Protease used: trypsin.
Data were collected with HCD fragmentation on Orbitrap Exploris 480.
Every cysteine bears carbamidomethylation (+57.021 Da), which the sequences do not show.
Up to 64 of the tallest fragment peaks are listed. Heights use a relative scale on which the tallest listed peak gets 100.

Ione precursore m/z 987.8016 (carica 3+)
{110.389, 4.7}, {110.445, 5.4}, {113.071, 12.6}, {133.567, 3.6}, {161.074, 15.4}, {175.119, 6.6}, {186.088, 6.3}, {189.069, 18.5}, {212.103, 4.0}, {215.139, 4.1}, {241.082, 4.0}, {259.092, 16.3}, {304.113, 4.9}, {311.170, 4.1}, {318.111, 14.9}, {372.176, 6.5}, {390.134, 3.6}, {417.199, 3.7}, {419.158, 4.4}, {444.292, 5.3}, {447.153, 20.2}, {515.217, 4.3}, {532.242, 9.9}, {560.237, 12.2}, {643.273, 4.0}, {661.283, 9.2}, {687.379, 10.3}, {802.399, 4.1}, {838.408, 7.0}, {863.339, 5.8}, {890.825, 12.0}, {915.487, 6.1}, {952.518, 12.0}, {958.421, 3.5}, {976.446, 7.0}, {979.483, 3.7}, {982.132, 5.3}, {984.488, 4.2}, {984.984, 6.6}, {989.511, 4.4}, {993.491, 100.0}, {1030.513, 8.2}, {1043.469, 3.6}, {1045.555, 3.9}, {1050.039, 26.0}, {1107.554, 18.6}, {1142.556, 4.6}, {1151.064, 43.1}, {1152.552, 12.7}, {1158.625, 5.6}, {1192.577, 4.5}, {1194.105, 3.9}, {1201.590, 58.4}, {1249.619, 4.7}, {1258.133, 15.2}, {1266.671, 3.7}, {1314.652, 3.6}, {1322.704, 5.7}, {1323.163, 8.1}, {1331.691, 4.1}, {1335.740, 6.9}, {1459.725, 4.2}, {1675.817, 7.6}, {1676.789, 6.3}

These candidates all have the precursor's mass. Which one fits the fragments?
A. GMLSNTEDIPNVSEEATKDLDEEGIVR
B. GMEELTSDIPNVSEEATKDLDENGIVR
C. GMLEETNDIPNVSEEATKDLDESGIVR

B. For the b and y ions, the match counts are 4 for A, 22 for B and 7 for C.

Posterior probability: 0.99
Matched peaks: 993.49 (y18²⁺) | 1201.59 (y22²⁺) | 1151.06 (y21²⁺) | 1050.04 (y19²⁺) | 447.15 (b4) | 1107.55 (y20²⁺) | 189.07 (b2) | 259.09 (EE internal) | 161.07 (a2) | 1258.13 (y23²⁺) | 318.11 (b3) | 560.24 (b5) | 687.38 (y6) | 532.24 (a5) | 661.28 (b6) | 1030.51 (y9) | 1675.82 (y15) | 838.41 (y15²⁺) | 984.98 (y18-NH3²⁺) | 175.12 (y1) | 372.18 (EEL internal) | 915.49 (y8) | 863.34 (b8) | 1158.63 (y10) | 982.13 (precursor-NH3³⁺) | 444.29 (y4) | 304.11 (TSD internal) | 1249.62 (y23-NH3²⁺) | 1142.56 (y21-NH3²⁺) | 1192.58 (y22-H2O²⁺) | 419.16 (a4) | 1459.73 (y13) | 984.49 (y18-H2O²⁺) | 311.17 (PNV internal) | 802.40 (y7) | 215.14 (LT internal) | 643.27 (b6-H2O) | 212.10 (PN internal) | 241.08 (EE-H2O internal) | 417.20 (LTSD internal) | 390.13 (MEE internal) | 958.42 (b9-H2O)